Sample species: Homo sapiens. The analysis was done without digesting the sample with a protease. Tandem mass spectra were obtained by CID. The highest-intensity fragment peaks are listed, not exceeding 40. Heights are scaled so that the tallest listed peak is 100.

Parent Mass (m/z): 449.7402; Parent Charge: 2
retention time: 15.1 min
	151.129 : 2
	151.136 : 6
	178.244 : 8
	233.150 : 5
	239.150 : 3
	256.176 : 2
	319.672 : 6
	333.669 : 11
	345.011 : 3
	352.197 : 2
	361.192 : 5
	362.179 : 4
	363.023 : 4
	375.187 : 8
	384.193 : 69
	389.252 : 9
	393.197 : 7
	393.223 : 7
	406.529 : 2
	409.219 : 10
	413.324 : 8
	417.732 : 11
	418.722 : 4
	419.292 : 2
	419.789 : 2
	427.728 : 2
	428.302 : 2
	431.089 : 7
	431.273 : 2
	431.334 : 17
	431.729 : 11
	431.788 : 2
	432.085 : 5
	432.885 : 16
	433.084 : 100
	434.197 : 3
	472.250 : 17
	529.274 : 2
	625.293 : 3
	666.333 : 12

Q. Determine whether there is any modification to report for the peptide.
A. No, there is none to report.

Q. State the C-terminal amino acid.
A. L/I = leucine or isoleucine.

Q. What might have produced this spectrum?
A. VRTDGHTL
Probability: 98%

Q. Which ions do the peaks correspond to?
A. y2 at 233.150, b2-NH3 at 239.150, b2 at 256.176, b6^2 at 333.669, y3-H2O at 352.197, b7-H2O^2 at 375.187, b7^2 at 384.193, y4-H2O at 409.219, b4 at 472.250, b5 at 529.274, y6-H2O at 625.293, b6 at 666.333

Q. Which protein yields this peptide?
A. CCR4-NOT transcription complex subunit 2 (CNOT2, Q9NZN8), residues 2 to 9.